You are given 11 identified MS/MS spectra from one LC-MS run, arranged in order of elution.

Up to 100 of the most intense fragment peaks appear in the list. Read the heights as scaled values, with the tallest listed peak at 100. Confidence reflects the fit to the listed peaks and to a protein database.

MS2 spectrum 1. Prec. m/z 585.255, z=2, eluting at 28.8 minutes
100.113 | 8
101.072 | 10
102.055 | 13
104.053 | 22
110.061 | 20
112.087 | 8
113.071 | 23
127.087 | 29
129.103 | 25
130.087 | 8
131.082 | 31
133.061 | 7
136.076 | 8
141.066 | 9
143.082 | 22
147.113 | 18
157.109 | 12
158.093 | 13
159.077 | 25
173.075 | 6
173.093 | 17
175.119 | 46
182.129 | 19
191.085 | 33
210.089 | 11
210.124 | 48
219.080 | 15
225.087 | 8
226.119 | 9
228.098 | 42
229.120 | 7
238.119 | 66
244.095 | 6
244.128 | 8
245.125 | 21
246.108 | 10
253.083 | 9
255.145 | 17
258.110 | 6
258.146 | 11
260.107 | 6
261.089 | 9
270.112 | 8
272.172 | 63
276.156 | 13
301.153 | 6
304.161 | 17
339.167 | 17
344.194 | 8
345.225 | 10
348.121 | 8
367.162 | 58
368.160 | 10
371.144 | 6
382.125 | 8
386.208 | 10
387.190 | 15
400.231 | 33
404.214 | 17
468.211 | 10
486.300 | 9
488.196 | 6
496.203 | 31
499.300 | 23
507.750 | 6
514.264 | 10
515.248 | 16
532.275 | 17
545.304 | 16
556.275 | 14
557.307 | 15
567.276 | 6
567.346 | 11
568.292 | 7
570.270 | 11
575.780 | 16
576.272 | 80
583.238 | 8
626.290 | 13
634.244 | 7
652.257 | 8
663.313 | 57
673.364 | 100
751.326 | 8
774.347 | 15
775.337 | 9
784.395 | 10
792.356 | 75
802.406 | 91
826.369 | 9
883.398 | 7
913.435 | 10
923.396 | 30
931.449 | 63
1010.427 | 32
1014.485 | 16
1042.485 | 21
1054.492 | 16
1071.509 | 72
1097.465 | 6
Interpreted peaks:
147.113  y1 +K
276.156  y2 +E
404.214  y3 +Q
532.275  y4 +Q
663.313  y5 +M
792.356  y6 +E
923.396  y7 +M
1010.427  y8 +S
1097.465  y9 +S
159.077  b2 +AS
246.108  b3 +S
129.103  y1-H2O
130.087  y1-NH3
258.146  y2-H2O
386.208  y3-H2O
387.190  y3-NH3
514.264  y4-H2O
515.248  y4-NH3
774.347  y6-H2O
775.337  y6-NH3
141.066  b2-H2O
228.098  b3-H2O
131.082  a2
348.121  int. SME
101.072  Q immonium
102.055  E immonium
104.053  M immonium
ID: ASSMEMQQEK at M+1 - 0.99
Backbone bonds with an ion: 9 of 9; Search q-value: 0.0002

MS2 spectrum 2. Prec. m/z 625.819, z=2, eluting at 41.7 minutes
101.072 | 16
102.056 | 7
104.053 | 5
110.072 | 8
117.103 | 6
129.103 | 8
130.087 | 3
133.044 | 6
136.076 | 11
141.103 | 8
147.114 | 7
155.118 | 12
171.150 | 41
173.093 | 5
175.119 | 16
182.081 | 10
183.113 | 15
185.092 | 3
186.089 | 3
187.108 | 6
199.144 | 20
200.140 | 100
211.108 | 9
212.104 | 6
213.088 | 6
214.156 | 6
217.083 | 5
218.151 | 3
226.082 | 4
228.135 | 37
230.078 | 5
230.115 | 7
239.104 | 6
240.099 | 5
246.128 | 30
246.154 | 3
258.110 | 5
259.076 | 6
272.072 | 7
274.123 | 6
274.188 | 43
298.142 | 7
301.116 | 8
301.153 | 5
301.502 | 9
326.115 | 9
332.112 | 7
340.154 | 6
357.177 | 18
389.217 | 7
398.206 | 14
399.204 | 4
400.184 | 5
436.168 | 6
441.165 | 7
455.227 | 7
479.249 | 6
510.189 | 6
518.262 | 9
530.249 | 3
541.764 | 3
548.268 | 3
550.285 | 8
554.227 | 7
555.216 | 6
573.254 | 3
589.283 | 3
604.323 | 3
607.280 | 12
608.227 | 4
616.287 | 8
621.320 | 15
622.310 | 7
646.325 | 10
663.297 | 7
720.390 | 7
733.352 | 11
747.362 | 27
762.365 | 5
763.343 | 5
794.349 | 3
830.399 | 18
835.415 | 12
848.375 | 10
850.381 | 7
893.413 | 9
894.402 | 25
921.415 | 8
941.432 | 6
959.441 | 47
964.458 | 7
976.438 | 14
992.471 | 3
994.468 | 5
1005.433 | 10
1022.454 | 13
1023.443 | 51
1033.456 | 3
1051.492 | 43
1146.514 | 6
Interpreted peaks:
147.114  y1 +K
218.151  y2 +A
479.249  y5 +SSS
550.285  y6 +A
621.320  y7 +A
720.390  y8 +V
835.415  y9 +D
964.458  y10 +E
1051.492  y11 +S
199.144  b2 +VV
530.249  b5 +SED
129.103  y1-H2O
130.087  y1-NH3
200.140  y2-H2O
171.150  a2
102.056  E immonium
ID: VVSEDVAASSSAK at M+1 - 0.99
Backbone bonds with an ion: 9 of 12; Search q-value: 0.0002

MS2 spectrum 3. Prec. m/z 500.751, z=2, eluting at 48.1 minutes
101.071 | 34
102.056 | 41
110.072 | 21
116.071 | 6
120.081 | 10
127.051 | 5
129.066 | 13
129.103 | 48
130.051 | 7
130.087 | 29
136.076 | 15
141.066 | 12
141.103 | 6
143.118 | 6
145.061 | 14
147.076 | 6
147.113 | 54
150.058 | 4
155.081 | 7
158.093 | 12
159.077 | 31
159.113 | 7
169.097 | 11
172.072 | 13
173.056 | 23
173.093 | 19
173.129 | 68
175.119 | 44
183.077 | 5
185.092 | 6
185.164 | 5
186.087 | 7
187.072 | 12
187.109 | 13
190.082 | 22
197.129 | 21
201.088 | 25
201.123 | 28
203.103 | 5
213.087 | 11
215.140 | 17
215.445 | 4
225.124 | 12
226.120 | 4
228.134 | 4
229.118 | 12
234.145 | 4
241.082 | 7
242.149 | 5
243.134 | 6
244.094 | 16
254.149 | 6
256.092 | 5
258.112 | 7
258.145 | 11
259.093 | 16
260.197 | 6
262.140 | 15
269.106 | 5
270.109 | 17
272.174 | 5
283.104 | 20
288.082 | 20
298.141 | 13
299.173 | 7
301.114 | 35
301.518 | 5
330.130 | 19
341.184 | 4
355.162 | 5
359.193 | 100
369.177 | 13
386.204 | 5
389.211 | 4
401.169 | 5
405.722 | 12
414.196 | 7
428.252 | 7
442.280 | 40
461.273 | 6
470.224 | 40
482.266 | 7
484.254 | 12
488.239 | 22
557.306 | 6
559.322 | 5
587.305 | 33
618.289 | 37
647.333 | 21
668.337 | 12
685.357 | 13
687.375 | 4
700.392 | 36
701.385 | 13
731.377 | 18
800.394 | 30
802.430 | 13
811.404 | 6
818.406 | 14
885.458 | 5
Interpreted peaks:
147.113  y1 +K
262.140  y2 +D
359.193  y3 +P
488.239  y4 +E
587.305  y5 +V
700.392  y6 +L
173.056  b2 +N(+0.98)G
301.114  b3 +Q
414.196  b4 +L
129.103  y1-H2O
130.087  y1-NH3
341.184  y3-H2O
470.224  y4-H2O
405.722  y7-H2O^2
283.104  b3-H2O
145.061  a2
386.204  a4
299.173  int. GQL
101.071  Q immonium
102.056  E immonium
ID: N(+0.98)GQLVEPDK - 0.98
Backbone bonds with an ion: 7 of 8; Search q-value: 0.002

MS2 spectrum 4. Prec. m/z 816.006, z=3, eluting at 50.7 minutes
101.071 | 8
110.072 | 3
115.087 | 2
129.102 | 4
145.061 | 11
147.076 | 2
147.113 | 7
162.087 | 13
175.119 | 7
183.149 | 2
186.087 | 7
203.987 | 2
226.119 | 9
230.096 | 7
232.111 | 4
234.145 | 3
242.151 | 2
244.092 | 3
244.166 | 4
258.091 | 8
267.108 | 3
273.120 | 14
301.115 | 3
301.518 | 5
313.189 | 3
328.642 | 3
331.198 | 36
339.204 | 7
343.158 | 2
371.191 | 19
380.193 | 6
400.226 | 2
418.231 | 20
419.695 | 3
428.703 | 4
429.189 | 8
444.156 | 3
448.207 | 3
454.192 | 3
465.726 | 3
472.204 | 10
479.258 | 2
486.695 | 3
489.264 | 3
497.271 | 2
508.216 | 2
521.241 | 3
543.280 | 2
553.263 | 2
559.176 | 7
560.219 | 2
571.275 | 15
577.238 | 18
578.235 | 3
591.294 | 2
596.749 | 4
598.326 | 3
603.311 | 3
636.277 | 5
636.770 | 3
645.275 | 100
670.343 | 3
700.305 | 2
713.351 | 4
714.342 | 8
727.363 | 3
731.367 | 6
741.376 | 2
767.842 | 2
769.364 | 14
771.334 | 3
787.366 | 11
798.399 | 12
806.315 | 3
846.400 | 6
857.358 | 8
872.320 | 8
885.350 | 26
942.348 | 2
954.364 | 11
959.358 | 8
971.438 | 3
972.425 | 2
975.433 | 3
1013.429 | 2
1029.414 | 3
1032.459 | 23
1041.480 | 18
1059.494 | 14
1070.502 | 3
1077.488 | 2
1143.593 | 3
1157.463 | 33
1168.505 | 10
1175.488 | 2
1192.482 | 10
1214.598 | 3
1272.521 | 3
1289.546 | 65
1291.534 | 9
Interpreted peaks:
147.113  y1 +K
234.145  y2 +S
331.198  y3 +P
418.231  y4 +S
489.264  y5 +A
603.311  y6 +N
731.367  y7 +Q
846.400  y8 +D
975.433  y9 +E
1032.459  y10 +G
1192.482  y11 +C(+57.02)
596.749  y11^2
1289.546  y12 +P
645.275  y12^2
267.108  b2 +HE
508.216  b5 +GPS
885.350  b8 +S(+79.97)PI
486.695  b9^2 +S
1029.414  b10 +G
1157.463  b11 +Q
129.102  y1-H2O
313.189  y3-H2O
713.351  y7-H2O
714.342  y7-NH3
1272.521  y12-NH3
636.277  y12-H2O^2
636.770  y12-NH3^2
700.305  y13-H2O^2
577.238  b6-H3PO4
787.366  b8-H3PO4
954.364  b9-H2O
1059.494  b11-H3PO4
857.358  a8
145.061  int. SG
186.087  int. GQ
226.119  int. QP
230.096  int. PC(+57.02)-CO
244.092  int. DQ
258.091  int. PC(+57.02)
273.120  int. SGQ
343.158  int. ASPS
444.156  int. PC(+57.02)GE
101.071  Q immonium
110.072  H immonium
ID: HEGPSS(+79.97)PISGQPC(+57.02)GEDQNASPSK - 0.95
Backbone bonds with an ion: 17 of 22; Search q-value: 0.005

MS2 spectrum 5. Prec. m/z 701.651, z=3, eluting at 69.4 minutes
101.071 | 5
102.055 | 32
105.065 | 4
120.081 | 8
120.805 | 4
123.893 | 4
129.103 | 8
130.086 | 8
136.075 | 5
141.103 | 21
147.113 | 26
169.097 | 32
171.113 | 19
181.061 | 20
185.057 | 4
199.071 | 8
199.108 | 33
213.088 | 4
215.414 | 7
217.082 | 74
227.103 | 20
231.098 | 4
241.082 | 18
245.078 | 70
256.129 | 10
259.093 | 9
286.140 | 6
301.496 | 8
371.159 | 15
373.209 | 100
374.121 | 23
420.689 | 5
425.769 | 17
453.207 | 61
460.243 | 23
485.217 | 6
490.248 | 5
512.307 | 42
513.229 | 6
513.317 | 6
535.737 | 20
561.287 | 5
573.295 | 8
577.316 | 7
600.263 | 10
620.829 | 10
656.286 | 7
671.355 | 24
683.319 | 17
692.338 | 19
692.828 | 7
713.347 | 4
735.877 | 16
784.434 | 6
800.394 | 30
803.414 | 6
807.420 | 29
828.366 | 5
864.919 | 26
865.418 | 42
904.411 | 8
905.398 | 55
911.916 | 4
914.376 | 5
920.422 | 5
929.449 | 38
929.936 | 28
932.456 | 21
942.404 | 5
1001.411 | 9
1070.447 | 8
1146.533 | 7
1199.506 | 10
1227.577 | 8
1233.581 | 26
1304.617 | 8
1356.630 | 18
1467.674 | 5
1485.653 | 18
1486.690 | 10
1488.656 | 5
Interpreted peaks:
147.113  y1 +K
373.209  y3 +PE
577.316  y10^2
620.829  y11^2 +S
671.355  y12^2 +T
735.877  y13^2 +E
800.394  y14^2 +E
864.919  y15^2 +E
929.449  y16^2 +E
245.078  b2 +DE
374.121  b3 +E
129.103  y1-H2O
130.086  y1-NH3
217.082  a2
102.055  E immonium
865.418  y15^2 iso1
ID: DEEEEETSGPREELVPEK at M+1 - 0.99
Backbone bonds with an ion: 9 of 17; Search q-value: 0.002

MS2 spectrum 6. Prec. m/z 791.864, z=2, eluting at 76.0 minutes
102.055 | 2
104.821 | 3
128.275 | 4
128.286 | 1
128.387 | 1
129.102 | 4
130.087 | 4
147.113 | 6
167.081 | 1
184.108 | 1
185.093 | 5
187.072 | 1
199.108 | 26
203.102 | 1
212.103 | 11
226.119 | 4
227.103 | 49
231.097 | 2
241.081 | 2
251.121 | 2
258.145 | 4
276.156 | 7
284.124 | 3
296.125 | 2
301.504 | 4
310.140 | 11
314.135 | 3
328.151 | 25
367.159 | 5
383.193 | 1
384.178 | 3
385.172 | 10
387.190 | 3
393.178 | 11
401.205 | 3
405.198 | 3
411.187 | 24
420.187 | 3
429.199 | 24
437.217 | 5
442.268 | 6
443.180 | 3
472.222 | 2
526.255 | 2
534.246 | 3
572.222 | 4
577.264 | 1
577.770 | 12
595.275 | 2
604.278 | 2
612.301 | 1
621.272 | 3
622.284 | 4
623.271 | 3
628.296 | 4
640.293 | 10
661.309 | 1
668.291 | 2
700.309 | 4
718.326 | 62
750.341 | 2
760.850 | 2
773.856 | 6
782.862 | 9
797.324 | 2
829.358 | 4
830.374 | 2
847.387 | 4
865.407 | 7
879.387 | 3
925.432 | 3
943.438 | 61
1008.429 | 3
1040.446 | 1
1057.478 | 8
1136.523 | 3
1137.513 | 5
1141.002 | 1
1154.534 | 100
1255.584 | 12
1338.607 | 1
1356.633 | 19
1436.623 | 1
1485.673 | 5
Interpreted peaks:
147.113  y1 +K
276.156  y2 +E
405.198  y3 +E
534.246  y4 +E
621.272  y5 +S
718.326  y6 +P
943.438  y8 +PQ
472.222  y8^2
1057.478  y9 +N
1154.534  y10 +P
577.770  y10^2
1255.584  y11 +T
628.296  y11^2
1356.633  y12 +T
1485.673  y13 +E
227.103  b2 +PE
328.151  b3 +T
429.199  b4 +T
526.255  b5 +P
640.293  b6 +N
865.407  b8 +PQ
1436.623  b13
129.102  y1-H2O
130.087  y1-NH3
258.145  y2-H2O
387.190  y3-H2O
829.358  y7-NH3
925.432  y8-H2O
1040.446  y9-NH3
1136.523  y10-H2O
1137.513  y10-NH3
310.140  b3-H2O
411.187  b4-H2O
622.284  b6-H2O
623.271  b6-NH3
199.108  a2
401.205  a4
612.301  a6
782.862  precursor-H2O^2
167.081  int. PS-H2O
184.108  int. PN-CO
185.093  int. PS
203.102  int. TT
212.103  int. PN
226.119  int. PQ
231.097  int. ET
296.125  int. PSE-H2O
314.135  int. PSE
437.217  int. PNPQ
443.180  int. PSEE
572.222  int. PSEEE
668.291  int. PQPSEE
102.055  E immonium
ID: PETTPNPQPSEEEK - 0.99
Backbone bonds with an ion: 12 of 13; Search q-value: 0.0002

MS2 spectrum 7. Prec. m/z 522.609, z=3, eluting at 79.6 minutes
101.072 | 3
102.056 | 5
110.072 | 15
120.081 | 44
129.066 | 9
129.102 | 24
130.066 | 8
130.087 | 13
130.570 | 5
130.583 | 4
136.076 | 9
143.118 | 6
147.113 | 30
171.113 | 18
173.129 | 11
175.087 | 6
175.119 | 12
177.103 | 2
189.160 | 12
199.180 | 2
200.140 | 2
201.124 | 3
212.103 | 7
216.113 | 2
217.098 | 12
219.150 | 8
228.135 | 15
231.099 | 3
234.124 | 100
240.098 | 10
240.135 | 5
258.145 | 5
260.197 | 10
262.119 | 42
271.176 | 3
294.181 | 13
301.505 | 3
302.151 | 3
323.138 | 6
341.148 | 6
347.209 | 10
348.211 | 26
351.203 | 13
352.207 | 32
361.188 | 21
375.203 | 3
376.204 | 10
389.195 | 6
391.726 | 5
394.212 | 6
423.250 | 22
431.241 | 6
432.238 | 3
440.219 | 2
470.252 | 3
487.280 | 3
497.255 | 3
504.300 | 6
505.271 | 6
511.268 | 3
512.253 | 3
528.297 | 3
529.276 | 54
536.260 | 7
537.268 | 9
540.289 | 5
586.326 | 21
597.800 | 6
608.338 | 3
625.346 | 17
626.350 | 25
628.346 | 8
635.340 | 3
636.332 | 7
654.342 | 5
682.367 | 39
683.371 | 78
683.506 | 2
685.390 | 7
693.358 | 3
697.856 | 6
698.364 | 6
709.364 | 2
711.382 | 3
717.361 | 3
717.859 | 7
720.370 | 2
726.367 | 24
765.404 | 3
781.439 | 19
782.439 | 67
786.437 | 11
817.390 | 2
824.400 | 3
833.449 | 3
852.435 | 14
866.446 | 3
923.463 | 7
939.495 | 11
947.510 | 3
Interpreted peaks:
147.113  y1 +K
375.203  y4 +GGN
529.276  y6 +PG
628.346  y7 +V
765.404  y8 +H
852.435  y9 +S
540.289  y11^2 +NI
597.800  y12^2 +D
654.342  y13^2 +L
697.856  y14^2 +S
726.367  y15^2 +G
171.113  b2 +IG
258.145  b3 +S
129.102  y1-H2O
130.087  y1-NH3
512.253  y6-NH3
947.510  y10-H2O
717.361  y15-H2O^2
717.859  y15-NH3^2
240.135  b3-H2O
143.118  a2
110.072  H immonium
698.364  y14^2 iso1
ID: IGSLDNISHVPGGGNK at M+1 - 0.99
Backbone bonds with an ion: 11 of 15; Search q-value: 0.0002

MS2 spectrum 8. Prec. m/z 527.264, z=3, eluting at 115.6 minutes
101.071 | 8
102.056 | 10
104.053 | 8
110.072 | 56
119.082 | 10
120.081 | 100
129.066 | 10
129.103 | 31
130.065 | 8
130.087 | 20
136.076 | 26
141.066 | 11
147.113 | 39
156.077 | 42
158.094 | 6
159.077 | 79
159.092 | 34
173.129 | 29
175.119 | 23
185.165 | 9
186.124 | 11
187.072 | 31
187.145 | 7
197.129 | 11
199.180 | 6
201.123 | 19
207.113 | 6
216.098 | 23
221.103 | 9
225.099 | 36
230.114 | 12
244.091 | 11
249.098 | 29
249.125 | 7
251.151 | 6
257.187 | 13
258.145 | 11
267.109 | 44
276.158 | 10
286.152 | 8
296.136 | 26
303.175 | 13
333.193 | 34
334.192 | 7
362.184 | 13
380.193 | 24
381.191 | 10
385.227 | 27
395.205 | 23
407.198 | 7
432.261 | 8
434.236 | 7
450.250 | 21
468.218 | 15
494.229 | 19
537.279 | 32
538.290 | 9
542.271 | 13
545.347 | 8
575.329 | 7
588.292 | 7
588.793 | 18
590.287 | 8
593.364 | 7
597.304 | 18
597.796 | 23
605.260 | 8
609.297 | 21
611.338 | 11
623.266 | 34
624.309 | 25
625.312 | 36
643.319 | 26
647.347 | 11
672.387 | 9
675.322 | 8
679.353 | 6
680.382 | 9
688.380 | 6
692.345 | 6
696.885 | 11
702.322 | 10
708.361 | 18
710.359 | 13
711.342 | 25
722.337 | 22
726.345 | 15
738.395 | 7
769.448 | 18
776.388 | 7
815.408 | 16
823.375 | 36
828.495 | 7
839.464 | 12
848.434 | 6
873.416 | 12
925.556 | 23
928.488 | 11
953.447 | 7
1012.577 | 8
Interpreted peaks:
147.113  y1 +K
276.158  y2 +E
407.198  y3 +M
494.229  y4 +S
623.266  y5 +E
722.337  y6 +V
823.375  y7 +T
225.099  b2 +SH
296.136  b3 +A
395.205  b4 +V
542.271  b5 +F
643.319  b6 +T
129.103  y1-H2O
130.087  y1-NH3
258.145  y2-H2O
130.065  y2-NH3^2
605.260  y5-H2O
625.312  b6-H2O
738.395  b7-H2O
102.056  E immonium
104.053  M immonium
110.072  H immonium
120.081  F immonium
ID: SHAVFTITVESMEK at M+1 - 0.99
Backbone bonds with an ion: 12 of 13; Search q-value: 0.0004

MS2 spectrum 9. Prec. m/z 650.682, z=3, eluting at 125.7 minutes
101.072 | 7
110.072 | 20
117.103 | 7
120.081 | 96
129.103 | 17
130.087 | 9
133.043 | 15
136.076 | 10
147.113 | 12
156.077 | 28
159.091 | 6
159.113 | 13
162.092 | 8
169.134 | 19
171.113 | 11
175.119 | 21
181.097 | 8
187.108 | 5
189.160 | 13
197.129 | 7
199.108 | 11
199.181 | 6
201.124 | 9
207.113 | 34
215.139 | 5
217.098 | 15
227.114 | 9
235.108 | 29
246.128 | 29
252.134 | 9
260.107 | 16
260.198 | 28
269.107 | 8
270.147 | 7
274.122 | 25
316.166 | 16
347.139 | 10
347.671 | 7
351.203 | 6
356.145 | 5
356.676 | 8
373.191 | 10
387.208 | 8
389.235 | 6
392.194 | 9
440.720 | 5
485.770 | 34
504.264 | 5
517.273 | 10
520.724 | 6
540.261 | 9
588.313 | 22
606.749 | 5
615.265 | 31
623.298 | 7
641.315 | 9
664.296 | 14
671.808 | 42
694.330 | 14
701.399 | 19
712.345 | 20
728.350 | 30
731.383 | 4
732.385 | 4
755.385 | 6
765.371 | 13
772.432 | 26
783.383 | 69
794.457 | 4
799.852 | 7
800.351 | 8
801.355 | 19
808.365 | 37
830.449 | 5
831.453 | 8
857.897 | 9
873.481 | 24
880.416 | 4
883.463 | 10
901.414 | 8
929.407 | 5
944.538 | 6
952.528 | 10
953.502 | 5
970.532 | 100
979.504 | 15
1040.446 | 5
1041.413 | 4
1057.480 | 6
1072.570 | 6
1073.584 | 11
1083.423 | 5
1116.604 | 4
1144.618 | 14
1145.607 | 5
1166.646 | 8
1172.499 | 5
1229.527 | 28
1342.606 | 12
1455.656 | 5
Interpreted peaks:
175.119  y1 +R
517.273  y4 +QVD
588.313  y5 +A
701.399  y6 +L
351.203  y6^2
772.432  y7 +A
873.481  y8 +T
970.532  y9 +P
485.770  y9^2
1166.646  y11 +PV
269.107  b2 +MH
540.261  b5 +SLA
641.315  b6 +T
712.345  b7 +A
356.676  b7^2
783.383  b8 +A
392.194  b8^2
440.720  b9^2 +P
979.504  b10 +V
830.449  b17^2
952.528  y9-H2O
953.502  y9-NH3
623.298  b6-H2O
694.330  b7-H2O
347.671  b7-H2O^2
765.371  b8-H2O
755.385  a8
252.134  int. PTA-H2O
270.147  int. PTA
101.072  Q immonium
110.072  H immonium
ID: MHSLATAAPVPTALAQVDR at M+1 - 0.99
Backbone bonds with an ion: 14 of 18; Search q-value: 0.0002

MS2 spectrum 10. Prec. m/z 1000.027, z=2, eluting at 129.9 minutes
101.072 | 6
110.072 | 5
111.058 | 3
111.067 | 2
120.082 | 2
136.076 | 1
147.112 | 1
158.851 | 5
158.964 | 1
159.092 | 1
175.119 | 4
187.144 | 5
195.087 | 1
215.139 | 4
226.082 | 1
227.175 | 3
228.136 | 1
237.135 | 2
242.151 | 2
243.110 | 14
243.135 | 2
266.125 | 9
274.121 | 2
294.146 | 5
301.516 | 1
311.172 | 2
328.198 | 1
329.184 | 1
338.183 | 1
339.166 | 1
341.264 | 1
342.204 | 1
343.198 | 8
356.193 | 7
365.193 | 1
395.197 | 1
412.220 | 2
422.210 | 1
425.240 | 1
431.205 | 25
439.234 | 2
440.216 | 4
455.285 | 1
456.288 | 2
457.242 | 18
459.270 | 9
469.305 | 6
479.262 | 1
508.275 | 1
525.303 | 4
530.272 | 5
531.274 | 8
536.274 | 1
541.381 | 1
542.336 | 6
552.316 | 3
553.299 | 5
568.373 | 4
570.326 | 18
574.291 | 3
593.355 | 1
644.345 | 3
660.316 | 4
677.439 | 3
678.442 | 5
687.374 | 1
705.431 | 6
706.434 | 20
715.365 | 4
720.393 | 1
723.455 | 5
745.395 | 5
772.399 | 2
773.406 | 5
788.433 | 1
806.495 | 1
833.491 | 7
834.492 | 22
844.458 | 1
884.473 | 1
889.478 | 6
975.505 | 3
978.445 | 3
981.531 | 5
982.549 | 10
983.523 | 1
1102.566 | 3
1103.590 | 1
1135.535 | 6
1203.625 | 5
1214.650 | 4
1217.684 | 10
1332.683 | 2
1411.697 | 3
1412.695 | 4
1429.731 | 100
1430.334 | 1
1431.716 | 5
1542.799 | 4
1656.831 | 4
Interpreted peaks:
175.119  y1 +R
459.270  y4 +NGL
574.291  y5 +D
687.374  y6 +L
788.433  y7 +T
889.478  y8 +T
1102.566  y10 +NV
1203.625  y11 +T
1332.683  y12 +E
1429.731  y13 +P
715.365  y13^2
1542.799  y14 +I
1656.831  y15 +N
215.139  b2 +TL
343.198  b3 +Q
457.242  b4 +N
570.326  b5 +I
328.198  y3-NH3
1411.697  y13-H2O
1412.695  y13-NH3
439.234  b4-H2O
440.216  b4-NH3
552.316  b5-H2O
553.299  b5-NH3
187.144  a2
228.136  int. NI
242.151  int. LQ
243.110  int. QN
356.193  int. LQN
101.072  Q immonium
ID: TLQNIPETNVTTLDNGLR - 0.99
Backbone bonds with an ion: 13 of 17; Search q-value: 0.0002

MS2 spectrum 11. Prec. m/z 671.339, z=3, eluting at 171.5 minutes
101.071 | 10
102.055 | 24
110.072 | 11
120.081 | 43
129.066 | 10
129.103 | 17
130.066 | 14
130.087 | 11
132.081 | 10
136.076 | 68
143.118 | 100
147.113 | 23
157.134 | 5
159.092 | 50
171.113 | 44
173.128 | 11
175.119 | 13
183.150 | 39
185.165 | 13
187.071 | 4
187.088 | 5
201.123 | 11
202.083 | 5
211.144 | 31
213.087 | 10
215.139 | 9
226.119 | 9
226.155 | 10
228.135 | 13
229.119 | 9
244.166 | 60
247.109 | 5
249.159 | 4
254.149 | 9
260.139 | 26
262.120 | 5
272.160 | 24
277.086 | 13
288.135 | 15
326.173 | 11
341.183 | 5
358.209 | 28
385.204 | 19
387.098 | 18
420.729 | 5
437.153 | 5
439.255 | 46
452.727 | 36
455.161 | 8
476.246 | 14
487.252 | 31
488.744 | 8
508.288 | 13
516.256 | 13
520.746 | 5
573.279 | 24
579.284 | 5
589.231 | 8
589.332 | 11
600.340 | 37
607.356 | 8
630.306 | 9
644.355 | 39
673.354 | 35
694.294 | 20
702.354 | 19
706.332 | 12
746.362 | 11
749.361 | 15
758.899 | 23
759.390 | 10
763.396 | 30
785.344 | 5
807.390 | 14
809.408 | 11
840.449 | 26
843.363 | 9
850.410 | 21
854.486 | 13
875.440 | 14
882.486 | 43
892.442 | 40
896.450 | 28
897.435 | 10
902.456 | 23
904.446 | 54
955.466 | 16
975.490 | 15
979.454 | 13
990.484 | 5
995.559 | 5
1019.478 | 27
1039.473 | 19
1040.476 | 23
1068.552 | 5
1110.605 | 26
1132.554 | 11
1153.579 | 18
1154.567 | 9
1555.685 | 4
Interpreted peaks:
147.113  y1 +K
244.166  y2 +P
358.209  y3 +N
487.252  y4 +E
600.340  y5 +L
763.396  y6 +Y
892.442  y7 +E
1039.473  y8 +M(+15.99)
706.332  b12^2
130.087  y1-NH3
226.155  y2-H2O
341.183  y3-NH3
129.103  a2
102.055  E immonium
136.076  Y immonium
159.092  W immonium
1040.476  y8 iso1
ID: GVTWGKETLM(+15.99)EYLENPK at M+1 - 0.90
Backbone bonds with an ion: 8 of 16

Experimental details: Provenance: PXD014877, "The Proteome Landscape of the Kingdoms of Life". The sample: organism: Gallus gallus; fraction: high-pH fraction 7. Peptides were produced with trypsin as the protease. MS2 spectra: HCD, acquired on Q Exactive.